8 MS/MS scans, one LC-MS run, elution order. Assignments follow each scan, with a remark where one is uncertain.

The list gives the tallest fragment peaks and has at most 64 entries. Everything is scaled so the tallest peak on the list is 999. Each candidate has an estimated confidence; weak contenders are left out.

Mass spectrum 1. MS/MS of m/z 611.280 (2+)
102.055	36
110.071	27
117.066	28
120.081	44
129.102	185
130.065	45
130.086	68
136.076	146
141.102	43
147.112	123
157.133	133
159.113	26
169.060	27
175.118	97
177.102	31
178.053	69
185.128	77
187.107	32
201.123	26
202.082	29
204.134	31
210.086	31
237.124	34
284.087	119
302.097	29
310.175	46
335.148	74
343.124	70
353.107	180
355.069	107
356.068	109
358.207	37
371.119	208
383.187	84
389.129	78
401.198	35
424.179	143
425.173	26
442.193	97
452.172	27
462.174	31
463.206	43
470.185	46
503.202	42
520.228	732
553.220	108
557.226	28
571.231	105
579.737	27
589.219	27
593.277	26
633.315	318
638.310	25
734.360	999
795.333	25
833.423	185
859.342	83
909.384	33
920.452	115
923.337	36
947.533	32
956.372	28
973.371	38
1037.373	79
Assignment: EGDSVTIGQC(cam)R [confident, 99%]
Peaks accounted for: {"a_1": 102.055, "SV-CO internal": 159.113, "b_2-H2O": 169.060, "y_1": 175.118, "SV internal": 187.107, "VT internal": 201.123, "b_3-H2O": 284.087, "b_3": 302.097, "y_2": 335.148, "b_4-H2O": 371.119, "b_4": 389.129, "y_3": 463.206, "b_5-H2O": 470.185, "y_4-NH3": 503.202, "y_4": 520.228, "b_6-H2O": 571.231, "y_5": 633.315, "y_6": 734.360, "y_7": 833.423, "y_8": 920.452}

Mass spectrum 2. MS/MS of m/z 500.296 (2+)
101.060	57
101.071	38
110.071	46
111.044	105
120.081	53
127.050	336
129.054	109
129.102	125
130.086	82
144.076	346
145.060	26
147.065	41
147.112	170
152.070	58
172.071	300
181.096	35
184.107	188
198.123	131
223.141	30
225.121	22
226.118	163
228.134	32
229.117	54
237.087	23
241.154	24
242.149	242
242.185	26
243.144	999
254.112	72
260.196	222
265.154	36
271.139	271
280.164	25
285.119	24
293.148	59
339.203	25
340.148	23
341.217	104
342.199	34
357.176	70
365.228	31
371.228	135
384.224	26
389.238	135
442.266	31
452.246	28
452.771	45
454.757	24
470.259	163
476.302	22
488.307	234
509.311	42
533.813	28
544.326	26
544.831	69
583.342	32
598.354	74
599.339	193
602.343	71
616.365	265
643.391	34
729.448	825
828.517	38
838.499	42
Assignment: (cam)-NVIQVELK [probable, 90%]
Peaks accounted for: {"imm(Q)": 101.071, "y_1-H2O": 129.102, "y_1-NH3": 130.086, "a_1": 144.076, "y_1": 147.112, "b_1": 172.071, "QV internal": 228.134, "VE internal": 229.117, "IQ internal": 242.149, "y_2-H2O": 242.185, "a_2": 243.144, "b_2-NH3": 254.112, "y_2": 260.196, "b_2": 271.139, "VIQ internal": 341.217, "VEL internal": 342.199, "QVE internal": 357.176, "y_6++": 365.228, "y_3-H2O": 371.228, "b_3": 384.224, "y_3": 389.238, "IQVE internal": 470.259, "y_4": 488.307, "y_5-H2O": 598.354, "y_5-NH3": 599.339, "y_5": 616.365, "y_6": 729.448, "y_7": 828.517}

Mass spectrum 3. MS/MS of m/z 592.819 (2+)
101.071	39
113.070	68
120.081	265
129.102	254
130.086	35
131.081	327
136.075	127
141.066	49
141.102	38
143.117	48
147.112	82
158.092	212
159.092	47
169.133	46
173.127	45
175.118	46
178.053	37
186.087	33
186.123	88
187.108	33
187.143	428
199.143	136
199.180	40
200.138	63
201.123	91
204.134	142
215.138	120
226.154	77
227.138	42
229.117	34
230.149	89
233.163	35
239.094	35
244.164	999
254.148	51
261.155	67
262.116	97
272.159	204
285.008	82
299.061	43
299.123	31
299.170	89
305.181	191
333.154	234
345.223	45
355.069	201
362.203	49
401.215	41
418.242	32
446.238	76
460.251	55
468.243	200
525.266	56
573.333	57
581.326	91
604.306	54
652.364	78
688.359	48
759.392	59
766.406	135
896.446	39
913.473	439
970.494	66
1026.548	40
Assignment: TLFNALYTKN [unlikely, 30%]; alternatively none of these [likely, 70%]
Peaks accounted for: {"imm(F)": 120.081, "imm(Y)": 136.075, "a_2": 187.143, "b_2": 215.138, "y_2": 261.155, "b_3": 362.203, "y_4": 525.266, "y_8": 970.494}

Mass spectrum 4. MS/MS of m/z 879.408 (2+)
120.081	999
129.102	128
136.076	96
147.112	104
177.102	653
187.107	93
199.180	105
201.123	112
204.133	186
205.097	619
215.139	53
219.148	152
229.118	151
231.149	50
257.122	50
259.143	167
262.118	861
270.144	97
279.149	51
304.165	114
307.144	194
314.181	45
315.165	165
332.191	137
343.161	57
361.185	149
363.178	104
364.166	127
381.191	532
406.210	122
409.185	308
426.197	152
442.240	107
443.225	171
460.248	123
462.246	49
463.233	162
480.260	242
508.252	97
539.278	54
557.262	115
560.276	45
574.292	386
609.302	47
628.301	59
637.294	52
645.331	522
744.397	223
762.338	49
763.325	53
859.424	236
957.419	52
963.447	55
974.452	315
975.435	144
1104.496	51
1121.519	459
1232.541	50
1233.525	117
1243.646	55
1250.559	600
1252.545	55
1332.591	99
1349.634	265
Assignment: not identified

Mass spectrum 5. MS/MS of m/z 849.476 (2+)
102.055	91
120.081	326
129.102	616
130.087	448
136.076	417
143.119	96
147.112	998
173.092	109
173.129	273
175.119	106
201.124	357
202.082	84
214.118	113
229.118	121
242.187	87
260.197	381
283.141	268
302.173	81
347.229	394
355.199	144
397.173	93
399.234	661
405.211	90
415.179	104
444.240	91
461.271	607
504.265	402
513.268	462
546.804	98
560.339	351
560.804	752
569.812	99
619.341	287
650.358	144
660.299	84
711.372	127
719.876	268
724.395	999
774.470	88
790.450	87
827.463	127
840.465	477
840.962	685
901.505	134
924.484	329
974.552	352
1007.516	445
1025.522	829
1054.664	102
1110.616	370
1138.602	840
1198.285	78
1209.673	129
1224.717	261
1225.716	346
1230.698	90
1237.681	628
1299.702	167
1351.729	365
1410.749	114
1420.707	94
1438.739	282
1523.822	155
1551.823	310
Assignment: (fo)-TIRPIDAETIVNSLK [likely, 70%]; alternatively T(fo)IRPIDAETIVNSLK [unlikely, 15%]; alternatively none of these [unlikely, 15%]
Too few site-determining ions to place the modification firmly.
Peaks accounted for (top candidate): {"a_1": 102.055, "y_1-H2O": 129.102, "y_1-NH3": 130.087, "y_1": 147.112, "SL-CO internal": 173.129, "SL internal": 201.124, "NS internal": 202.082, "VN internal": 214.118, "ID internal": 229.118, "y_2-H2O": 242.187, "y_2": 260.197, "y_3": 347.229, "b_3": 399.234, "y_4-NH3": 444.240, "y_4": 461.271, "b_9-H2O++": 504.265, "b_9++": 513.268, "y_5": 560.339, "b_10-H2O++": 560.804, "b_10++": 569.812, "b_11++": 619.341, "y_12++": 650.358, "b_13-NH3++": 711.372, "b_13++": 719.876, "b_6": 724.395, "y_7": 774.470, "p-H2O++": 840.465, "p-NH3++": 840.962, "b_8": 924.484, "y_9": 974.552, "b_9-H2O": 1007.516, "b_9": 1025.522, "a_10": 1110.616, "b_10": 1138.602, "a_11": 1209.673, "b_11": 1237.681, "y_12": 1299.702, "b_12": 1351.729, "a_13": 1410.749, "b_13": 1438.739, "b_14": 1551.823}

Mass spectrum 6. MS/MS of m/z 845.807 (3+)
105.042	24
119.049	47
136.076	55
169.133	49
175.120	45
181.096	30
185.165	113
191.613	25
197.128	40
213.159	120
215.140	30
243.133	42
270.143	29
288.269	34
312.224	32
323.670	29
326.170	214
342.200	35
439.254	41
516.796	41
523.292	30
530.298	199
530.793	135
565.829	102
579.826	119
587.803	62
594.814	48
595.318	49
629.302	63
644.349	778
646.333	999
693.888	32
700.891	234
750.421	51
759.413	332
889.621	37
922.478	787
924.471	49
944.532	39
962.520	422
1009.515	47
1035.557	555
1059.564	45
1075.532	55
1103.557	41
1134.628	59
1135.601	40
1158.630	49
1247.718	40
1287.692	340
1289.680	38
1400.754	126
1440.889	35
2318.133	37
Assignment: LVVIAHDVDPVELVLYLPTLC(cam)R as its M+1 isotope [confident, 99%]
Peaks accounted for: {"imm(Y)": 136.076, "PV-CO internal": 169.133, "y_1": 175.120, "a_2": 185.165, "PV internal": 197.128, "b_2": 213.159, "TL internal": 215.140, "EL internal": 243.133, "b_3": 312.224, "y_5++": 323.670, "PVE internal": 326.170, "VEL internal": 342.200, "PVEL internal": 439.254, "b_10++": 530.298, "b_11++": 579.826, "y_5-NH3": 629.302, "b_12++": 644.349, "y_5": 646.333, "b_13++": 700.891, "b_14++": 750.421, "y_6": 759.413, "y_7": 922.478, "b_9-H2O": 944.532, "b_9": 962.520, "y_8": 1035.557, "b_10": 1059.564, "y_9": 1134.628, "b_11": 1158.630, "y_10": 1247.718, "b_12": 1287.692, "b_13": 1400.754}

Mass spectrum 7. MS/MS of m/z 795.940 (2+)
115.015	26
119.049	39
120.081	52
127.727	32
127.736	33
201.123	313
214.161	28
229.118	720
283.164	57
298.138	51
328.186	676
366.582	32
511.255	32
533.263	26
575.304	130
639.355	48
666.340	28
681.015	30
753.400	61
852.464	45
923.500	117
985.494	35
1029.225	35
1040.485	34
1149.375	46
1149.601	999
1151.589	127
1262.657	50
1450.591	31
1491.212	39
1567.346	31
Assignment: DIVIPEAVNFFLGR as its M+1 isotope [confident, 99%]
Peaks accounted for: {"imm(F)": 120.081, "a_2": 201.123, "b_2": 229.118, "PEA internal": 298.138, "b_3": 328.186, "y_10++": 575.304, "y_5": 639.355, "y_6": 753.400, "y_7": 852.464, "y_8": 923.500, "y_10": 1149.601}

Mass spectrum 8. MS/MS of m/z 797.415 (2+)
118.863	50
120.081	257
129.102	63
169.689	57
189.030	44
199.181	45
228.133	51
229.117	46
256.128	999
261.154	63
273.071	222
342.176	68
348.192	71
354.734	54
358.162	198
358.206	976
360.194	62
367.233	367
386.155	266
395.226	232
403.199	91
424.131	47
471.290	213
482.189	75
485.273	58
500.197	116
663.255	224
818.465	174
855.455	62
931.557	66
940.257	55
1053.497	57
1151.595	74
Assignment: (fo)-DELNYLAYIIPGGK [probable, 85%]; alternatively none of these [unlikely, 15%]
Peaks accounted for: {"y_1-H2O": 129.102, "LN internal": 228.133, "y_3": 261.154, "b_2": 273.071, "YLA internal": 348.192, "a_3": 358.162, "y_4": 358.206, "b_3": 386.155, "y_5": 471.290, "b_4-H2O": 482.189, "b_4": 500.197, "b_5": 663.255, "y_8": 818.465, "y_9": 931.557}

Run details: The study covers Dictyostelium discoideum and Salmonella enterica subsp. enterica serovar Typhimurium str. 14028S. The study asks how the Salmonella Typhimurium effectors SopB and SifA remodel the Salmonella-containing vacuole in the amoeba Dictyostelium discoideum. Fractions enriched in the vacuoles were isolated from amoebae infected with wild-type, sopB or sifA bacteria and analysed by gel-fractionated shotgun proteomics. Recorded for this sample: fraction: gel slice 7. Proteins were cut into peptides with trypsin. Acquired on Q Exactive with HCD.